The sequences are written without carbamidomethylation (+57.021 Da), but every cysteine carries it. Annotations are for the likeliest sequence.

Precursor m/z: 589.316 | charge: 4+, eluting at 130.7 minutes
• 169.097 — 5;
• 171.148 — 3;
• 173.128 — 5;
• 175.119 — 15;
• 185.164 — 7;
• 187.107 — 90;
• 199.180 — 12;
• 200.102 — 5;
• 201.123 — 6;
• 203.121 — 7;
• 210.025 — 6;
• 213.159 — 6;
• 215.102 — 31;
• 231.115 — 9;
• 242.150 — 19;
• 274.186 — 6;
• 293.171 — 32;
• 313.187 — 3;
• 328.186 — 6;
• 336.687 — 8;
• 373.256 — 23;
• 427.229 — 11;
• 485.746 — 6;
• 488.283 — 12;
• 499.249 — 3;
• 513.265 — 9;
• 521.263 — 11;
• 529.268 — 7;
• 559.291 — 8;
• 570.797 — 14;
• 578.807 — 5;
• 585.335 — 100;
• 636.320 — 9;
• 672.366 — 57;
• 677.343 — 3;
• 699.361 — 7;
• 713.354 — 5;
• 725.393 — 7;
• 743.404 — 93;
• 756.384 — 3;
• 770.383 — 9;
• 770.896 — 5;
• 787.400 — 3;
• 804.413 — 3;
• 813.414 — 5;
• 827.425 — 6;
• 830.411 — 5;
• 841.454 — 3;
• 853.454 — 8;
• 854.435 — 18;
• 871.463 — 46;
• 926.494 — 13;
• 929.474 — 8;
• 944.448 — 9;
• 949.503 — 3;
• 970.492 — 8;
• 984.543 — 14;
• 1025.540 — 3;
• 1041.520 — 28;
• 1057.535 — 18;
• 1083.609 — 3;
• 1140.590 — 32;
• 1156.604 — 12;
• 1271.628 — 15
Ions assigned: 175.119 = y1, 274.186 = y2, 373.256 = y3, 488.283 = y4, 585.335 = y5, 293.171 = y5^2, 672.366 = y6, 336.687 = y6^2, 743.404 = y7, 871.463 = y8, 984.543 = y9, 1083.609 = y10, 215.102 = b2, 328.186 = b3, 513.265 = b5, 970.492 = b9, 485.746 = b9^2, 1041.520 = b10, 521.263 = b10^2, 1140.590 = b11, 570.797 = b11^2, 1271.628 = b12, 636.320 = b12^2, 725.393 = y7-H2O, 853.454 = y8-H2O, 854.435 = y8-NH3, 427.229 = y8-H2O^2, 677.343 = b13-NH3^2, 187.107 = a2, 185.164 = internal-VL-CO, 200.102 = internal-QA, 203.121 = internal-VM-CO, 213.159 = internal-VL, 231.115 = internal-VM, 242.150 = internal-LQ, 313.187 = internal-LQA
Likeliest peptide: DVLNAAEKEAVMVLQASPDVVR 0.99
Modifications: none
Elemental formula: C101H172N28O34S
Theoretical neutral mass: 2353.2311 Da
Share of listed intensity explained: 81%
Backbone bonds with an ion: 16 of 21
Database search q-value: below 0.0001
Taxon: Pseudomonas aeruginosa
Measured neutral mass: 2353.235 Da

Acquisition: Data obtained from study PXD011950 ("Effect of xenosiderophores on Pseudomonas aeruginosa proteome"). Sampled organism(s): Pseudomonas aeruginosa PAO1. Sample details: strain: PAO1; material: cell lysate; medium: iron-starvation medium. Enzyme used for proteolysis: trypsin. Data acquired on Q Exactive.